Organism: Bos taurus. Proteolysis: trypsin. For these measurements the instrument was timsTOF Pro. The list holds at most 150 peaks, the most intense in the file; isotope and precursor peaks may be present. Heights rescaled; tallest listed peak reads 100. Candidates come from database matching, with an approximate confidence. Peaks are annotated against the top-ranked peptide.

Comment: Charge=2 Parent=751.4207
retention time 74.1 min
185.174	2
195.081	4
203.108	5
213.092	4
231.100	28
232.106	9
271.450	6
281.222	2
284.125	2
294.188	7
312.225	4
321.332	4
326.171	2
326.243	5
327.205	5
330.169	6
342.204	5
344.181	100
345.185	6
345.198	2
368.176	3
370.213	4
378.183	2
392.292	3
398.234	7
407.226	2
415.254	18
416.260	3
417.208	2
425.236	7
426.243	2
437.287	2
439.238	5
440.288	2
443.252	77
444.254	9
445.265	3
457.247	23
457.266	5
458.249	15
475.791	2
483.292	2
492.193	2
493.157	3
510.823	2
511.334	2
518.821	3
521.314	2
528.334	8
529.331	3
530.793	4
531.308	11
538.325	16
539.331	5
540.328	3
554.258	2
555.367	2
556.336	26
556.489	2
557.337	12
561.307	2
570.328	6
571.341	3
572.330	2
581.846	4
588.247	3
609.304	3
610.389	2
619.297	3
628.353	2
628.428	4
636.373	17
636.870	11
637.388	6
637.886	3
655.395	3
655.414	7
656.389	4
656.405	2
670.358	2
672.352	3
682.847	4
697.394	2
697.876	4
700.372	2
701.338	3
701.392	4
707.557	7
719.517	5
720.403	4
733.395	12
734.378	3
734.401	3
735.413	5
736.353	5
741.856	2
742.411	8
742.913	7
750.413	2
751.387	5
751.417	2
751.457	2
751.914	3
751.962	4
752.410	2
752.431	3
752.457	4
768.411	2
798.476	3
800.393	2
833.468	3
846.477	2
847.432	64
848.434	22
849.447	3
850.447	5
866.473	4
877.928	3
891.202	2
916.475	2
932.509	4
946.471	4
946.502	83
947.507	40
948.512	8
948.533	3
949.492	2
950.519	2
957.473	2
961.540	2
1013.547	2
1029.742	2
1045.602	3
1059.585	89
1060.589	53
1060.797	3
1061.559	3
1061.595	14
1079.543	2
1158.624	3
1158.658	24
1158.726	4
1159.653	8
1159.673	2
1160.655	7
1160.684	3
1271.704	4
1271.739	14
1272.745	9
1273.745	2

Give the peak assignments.
457.247 y(3) +YFK, 570.328 y(4) +I, 733.395 y(5) +Y, 847.432 y(6) +N, 946.502 y(7) +V, 1059.585 y(8) +L, 1158.658 y(9) +V, 1271.739 y(10) +L, 636.373 y(10)^2+, 231.100 b(2) +TE, 344.181 b(3) +L, 443.252 b(4) +V, 556.336 b(5) +L, 655.395 b(6) +V, 932.509 b(8) +NY, 1045.602 b(9) +I, 326.171 b(3)-18, 425.236 b(4)-18, 538.325 b(5)-18, 637.388 b(6)-18, 415.254 a(4), 742.411 precursor-18^2+, 751.417 precursor^2+, 326.243 internal-LVL, 327.205 internal-LVN, 342.204 internal-ELV, 554.258 internal-NYIY, 345.185 b(3) iso1, 416.260 a(4) iso1, 426.243 b(4)-18 iso1, 444.254 b(4) iso1, 539.331 b(5)-18 iso1, 557.337 b(5) iso1, 636.870 y(10)^2+ iso1, 734.401 y(5) iso1, 742.913 precursor-18^2+ iso1, 848.434 y(6) iso1, 947.507 y(7) iso1, 948.512 y(7) iso2, 1060.589 y(8) iso1, 1061.595 y(8) iso2, 1159.653 y(9) iso1, 1160.655 y(9) iso2, 1272.745 y(10) iso1, 1273.745 y(10) iso2

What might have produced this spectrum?
TELVLVNYIYFK (prob. 0.99)

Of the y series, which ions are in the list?
y3, y4, y5, y6, y7, y8, y9 and y10.

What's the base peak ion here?
The signal at m/z 344.181 is annotated b(3): the first 3 residues (TEL), charge 1+.

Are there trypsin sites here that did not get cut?
No missed cleavages.